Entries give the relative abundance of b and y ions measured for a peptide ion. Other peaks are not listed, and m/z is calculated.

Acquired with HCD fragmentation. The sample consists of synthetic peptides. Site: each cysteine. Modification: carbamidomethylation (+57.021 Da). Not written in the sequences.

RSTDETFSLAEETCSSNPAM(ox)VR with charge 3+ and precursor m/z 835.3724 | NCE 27
175.119 13 y1
274.187 22 y2
295.160 9 y5++
421.223 8 y3
460.215 9 b4
462.707 8 b8++
492.260 7 y4
519.229 14 y9++
519.249 14 b9++
554.767 29 b10++
569.753 6 y10++
589.313 100 y5
619.288 7 b11++
683.810 11 b12++
690.305 17 b6
703.356 30 y6
734.334 16 b13++
790.388 38 y7
837.374 34 b7
877.420 50 y8
924.406 34 b8
1037.450 78 y9
1037.490 78 b9
1108.527 38 b10
1138.498 30 y10
1237.570 32 b11
1267.541 15 y11
1366.612 18 b12
1467.660 11 b13

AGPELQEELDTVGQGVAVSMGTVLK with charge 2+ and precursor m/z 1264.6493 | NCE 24
147.113 2 y1
226.119 1 b3
260.197 7 y2
355.161 4 b4
359.265 4 y3
460.313 2 y4
468.245 11 b5
517.334 12 y5
596.304 13 b6
648.375 9 y6
725.346 11 b7
735.407 47 y7
834.475 14 y8
854.389 14 b8
905.512 29 y9
967.473 21 b9
1004.581 6 y10
1031.030 2 y20++
1061.602 30 y11
1082.500 22 b10
1087.572 2 y21++
1183.548 11 b11
1189.661 10 y12
1200.620 11 y23++
1229.131 1 y24++
1246.682 100 y13
1282.616 28 b12
1339.638 7 b13
1345.751 16 y14
1446.798 15 y15
1467.696 11 b14
1561.825 21 y16
1623.786 12 b16
1674.909 12 y17
1694.823 4 b17
1793.892 12 b18
1803.952 8 y18
1880.924 2 b19
1932.995 6 y19

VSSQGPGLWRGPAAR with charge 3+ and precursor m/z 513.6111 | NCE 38
175.119 27 y1
187.108 16 b2
207.627 1 y4++
246.156 2 y2
314.188 2 y6++
317.193 1 y3
402.198 1 b4
407.228 9 y7++
414.246 5 y4
459.220 1 b5
463.770 4 y8++
471.267 20 y5
492.280 10 y9++
540.807 48 y10++
563.294 1 b11++
569.317 100 y11++
627.369 1 y6
633.347 24 y12++
676.863 74 y13++
682.857 1 b14++
720.379 87 y14++
726.378 1 b8
813.448 1 y7
983.553 1 y9
1080.606 1 y10
1137.628 1 y11

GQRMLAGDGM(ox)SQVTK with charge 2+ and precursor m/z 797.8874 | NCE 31
147.113 9 y1
186.087 1 b2
248.160 20 y2
342.188 5 b3
347.229 7 y3
517.231 2 b10++
560.747 5 b11++
562.320 3 y5
586.313 7 b5
624.777 4 b12++
657.350 6 b6
674.311 5 b13++
724.835 7 b14++
766.376 100 y7
829.398 24 b8
886.420 2 b9
1033.455 4 b10
1248.546 6 b12
1347.614 7 b13
1448.662 2 b14

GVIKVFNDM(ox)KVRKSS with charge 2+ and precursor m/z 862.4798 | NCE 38
157.097 49 b2
270.181 44 b3
477.278 52 y4
497.345 100 b5
576.346 30 y5
704.441 34 y6
727.893 31 y12++
1080.547 18 y9
1227.615 51 y10
1326.683 27 y11

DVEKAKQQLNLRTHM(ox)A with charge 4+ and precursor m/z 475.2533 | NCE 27
215.103 20 b2
237.090 12 y2
344.145 2 b3
409.880 2 y10+++
429.716 1 y7++
452.579 2 y11+++
464.248 5 b8++
472.240 1 b4
476.258 8 y12+++
486.258 4 y8++
518.956 18 y13+++
520.790 2 b9++
543.277 3 b5
550.287 10 y9++
554.641 25 b14+++
561.970 100 y14+++
594.993 4 y15+++
603.653 3 b15+++
614.317 3 y10++
671.372 3 b6
678.364 3 y11++
713.883 5 y12++
858.425 1 y7

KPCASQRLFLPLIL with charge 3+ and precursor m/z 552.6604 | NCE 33
132.102 43 y1
226.155 4 b2
229.115 1 b4++
245.186 19 y2
386.186 1 b3
414.711 1 b7++
455.323 1 y4
471.253 2 b8++
544.787 13 b9++
601.329 73 b10++
649.856 41 b11++
706.398 100 b12++
762.940 12 b13++
764.439 1 y13++
1088.567 1 b9
1201.651 2 b10
1411.788 1 b12